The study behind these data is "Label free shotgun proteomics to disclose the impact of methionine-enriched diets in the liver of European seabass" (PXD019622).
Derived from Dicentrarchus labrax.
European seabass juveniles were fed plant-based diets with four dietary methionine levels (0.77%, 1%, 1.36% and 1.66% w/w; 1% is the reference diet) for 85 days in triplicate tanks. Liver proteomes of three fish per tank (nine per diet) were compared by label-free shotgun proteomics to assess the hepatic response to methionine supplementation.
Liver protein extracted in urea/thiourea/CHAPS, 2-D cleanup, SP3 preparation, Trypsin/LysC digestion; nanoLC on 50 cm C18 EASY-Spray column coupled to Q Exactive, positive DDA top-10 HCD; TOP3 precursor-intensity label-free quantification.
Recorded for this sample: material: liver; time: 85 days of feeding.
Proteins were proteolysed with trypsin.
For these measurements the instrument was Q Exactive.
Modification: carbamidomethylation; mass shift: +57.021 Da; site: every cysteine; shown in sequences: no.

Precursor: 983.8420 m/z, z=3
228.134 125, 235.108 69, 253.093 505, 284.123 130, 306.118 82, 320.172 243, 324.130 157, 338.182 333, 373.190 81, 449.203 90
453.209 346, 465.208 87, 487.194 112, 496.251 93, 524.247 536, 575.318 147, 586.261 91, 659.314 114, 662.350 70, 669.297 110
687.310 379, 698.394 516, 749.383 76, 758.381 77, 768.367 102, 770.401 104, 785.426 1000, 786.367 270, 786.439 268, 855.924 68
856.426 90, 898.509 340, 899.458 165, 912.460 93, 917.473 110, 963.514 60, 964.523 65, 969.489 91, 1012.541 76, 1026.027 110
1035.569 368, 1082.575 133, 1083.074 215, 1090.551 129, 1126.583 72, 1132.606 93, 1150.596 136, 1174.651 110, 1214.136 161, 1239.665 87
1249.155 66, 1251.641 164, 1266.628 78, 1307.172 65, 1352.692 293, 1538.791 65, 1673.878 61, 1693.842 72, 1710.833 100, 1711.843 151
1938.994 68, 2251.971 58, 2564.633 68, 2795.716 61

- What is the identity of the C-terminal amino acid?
  That is arginine (R).

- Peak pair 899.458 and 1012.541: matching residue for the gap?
  They sit 113.083 apart, and that matches leucine or isoleucine (L/I) (residue mass 113.084).

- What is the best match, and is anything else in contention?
  SIHDAYVLLNLGDSVTTDHISPAGNIAR
Confidence: 0.99
Competing matches: -

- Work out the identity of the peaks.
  [(228.134, "internal-LN"), (235.108, "internal-AY"), (253.093, "internal-HD"), (320.172, "b3-H2O"), (324.130, "internal-HDA"), (338.182, "b3"), (449.203, "internal-DAYV"), (453.209, "b4"), (487.194, "internal-HDAY"), (496.251, "a5"), (524.247, "b5"), (659.314, "a6"), (669.297, "b6-H2O"), (687.310, "b6"), (698.394, "y7"), (768.367, "b7-H2O"), (785.426, "y8"), (855.924, "y17^2+"), (856.426, "y17^2+ 13C"), (898.509, "y9"), (899.458, "b8"), (912.460, "y18^2+"), (969.489, "y19^2+"), (1012.541, "b9"), (1026.027, "y20^2+"), (1035.569, "y10"), (1082.575, "y21^2+"), (1083.074, "y21^2+ 13C"), (1126.583, "b10"), (1150.596, "y11"), (1239.665, "b11"), (1249.155, "y24^2+"), (1251.641, "y12"), (1352.692, "y13"), (1538.791, "y15"), (1710.833, "y17"), (1711.843, "y17 13C")]

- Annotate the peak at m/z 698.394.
  The m/z 698.394 peak is y7, meaning the last 7 residues (PAGNIAR), charge 1+.

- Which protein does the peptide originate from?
  Cytoplasmic aconitate hydratase (A0A8C4E7S4), residues 677 to 704; number of other genes with the same peptide: 5.

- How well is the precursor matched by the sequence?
  The computed m/z is 983.8403; the error is therefore +1.7 ppm.

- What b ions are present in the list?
  b3, b4, b5, b6, b8, b9, b10 and b11.